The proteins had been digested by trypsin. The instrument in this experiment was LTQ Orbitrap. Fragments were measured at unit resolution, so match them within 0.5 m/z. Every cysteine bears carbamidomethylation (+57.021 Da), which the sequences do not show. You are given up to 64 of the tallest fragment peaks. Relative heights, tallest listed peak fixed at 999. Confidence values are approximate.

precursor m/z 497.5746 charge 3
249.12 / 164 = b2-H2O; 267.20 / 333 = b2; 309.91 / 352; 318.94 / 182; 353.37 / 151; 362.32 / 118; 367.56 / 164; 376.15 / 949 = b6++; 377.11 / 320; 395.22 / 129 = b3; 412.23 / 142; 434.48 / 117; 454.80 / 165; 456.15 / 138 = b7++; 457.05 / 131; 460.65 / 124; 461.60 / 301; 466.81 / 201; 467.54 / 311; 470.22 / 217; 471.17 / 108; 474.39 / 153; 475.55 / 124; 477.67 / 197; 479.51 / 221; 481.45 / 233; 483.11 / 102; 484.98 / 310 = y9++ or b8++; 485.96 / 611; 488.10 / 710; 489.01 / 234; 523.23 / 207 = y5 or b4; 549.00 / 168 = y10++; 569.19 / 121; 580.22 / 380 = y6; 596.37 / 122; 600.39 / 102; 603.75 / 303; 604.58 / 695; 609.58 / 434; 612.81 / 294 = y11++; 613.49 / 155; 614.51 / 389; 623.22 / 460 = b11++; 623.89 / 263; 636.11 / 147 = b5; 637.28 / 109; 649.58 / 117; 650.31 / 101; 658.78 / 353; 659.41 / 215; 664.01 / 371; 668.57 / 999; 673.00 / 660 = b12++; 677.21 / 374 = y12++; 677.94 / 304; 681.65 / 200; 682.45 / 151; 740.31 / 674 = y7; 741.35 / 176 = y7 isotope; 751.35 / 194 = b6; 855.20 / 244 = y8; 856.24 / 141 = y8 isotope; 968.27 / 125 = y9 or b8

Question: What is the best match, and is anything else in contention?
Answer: HEQKLDCGGGYVK - 0.99